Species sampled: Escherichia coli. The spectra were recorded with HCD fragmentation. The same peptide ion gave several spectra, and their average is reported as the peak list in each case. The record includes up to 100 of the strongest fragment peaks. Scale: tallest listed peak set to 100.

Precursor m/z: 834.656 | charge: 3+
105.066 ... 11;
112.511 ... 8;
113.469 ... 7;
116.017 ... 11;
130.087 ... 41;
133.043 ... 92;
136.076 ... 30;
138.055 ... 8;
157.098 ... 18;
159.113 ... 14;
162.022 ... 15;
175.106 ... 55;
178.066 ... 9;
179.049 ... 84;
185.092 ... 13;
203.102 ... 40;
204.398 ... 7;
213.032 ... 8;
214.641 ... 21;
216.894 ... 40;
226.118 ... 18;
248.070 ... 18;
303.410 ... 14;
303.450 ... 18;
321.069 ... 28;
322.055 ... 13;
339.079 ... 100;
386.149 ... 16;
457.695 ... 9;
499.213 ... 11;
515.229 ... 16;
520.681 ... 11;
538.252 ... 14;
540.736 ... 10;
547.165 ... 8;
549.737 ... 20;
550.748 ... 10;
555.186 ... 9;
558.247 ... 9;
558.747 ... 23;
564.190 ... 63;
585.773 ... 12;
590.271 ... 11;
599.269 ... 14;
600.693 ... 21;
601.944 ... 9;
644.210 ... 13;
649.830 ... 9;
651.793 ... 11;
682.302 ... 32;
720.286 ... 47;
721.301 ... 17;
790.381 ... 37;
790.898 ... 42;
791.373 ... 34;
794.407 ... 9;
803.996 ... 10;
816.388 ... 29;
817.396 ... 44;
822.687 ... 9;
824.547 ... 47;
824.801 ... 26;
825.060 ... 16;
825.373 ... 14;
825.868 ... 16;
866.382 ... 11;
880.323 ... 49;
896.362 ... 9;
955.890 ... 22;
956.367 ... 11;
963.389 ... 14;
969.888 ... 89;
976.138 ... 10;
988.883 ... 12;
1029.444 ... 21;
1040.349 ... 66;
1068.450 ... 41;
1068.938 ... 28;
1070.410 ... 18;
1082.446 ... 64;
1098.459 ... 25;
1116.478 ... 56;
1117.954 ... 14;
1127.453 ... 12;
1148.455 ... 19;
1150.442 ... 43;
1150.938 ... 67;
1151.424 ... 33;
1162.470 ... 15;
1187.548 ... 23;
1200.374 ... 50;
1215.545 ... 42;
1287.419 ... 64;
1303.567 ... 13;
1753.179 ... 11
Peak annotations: 133.043 = Imm-C(cam), 136.076 = Imm-Y, 175.106 = a2, 179.049 = y1, 185.092 = b2-H2O, 203.102 = b2, 226.118 = internal PQ, 248.070 = internal SC[Carbamidomethyl], 321.069 = y2-H2O, 339.079 = y2, 386.149 = internal PQC[Carbamidomethyl], 515.229 = b8++, 520.681 = y7++, 547.165 = y4-NH3, 549.737 = b9-H2O++, 558.747 = b9++, 564.190 = y4, 599.269 = b10-H2O++, 600.693 = y8++, 644.210 = y9++, 651.793 = b11++, 682.302 = b5, 720.286 = y5, 721.301 = y5 iso1, 866.382 = b7, 880.323 = y6, 969.888 = b15++, 988.883 = y15++, 1029.444 = b8, 1040.349 = y7, 1070.410 = y16++, 1082.446 = b17++, 1098.459 = b9-H2O, 1116.478 = b9, 1150.442 = y17++, 1150.938 = y17++ iso1, 1151.424 = y17++ iso2, 1162.470 = b18++, 1187.548 = a10, 1200.374 = y8, 1215.545 = b10, 1287.419 = y9
Best candidate: TTC[Carbamidomethyl]YRPSYSVSC[Carbamidomethyl]C[Carbamidomethyl]C[Carbamidomethyl]RPQC[Carbamidomethyl]C[Carbamidomethyl] - 99%
Modifications: carbamidomethylation on C3, carbamidomethylation on C12, carbamidomethylation on C13, carbamidomethylation on C14, carbamidomethylation on C18 and carbamidomethylation on C19
Molecular formula: C97H152N32O34S6
Calculated monoisotopic mass: 2500.9473 Da
Intensity explained: 63%
Bond coverage: 15 of 18
Order not shown by the fragments: P6-S7, P16-Q17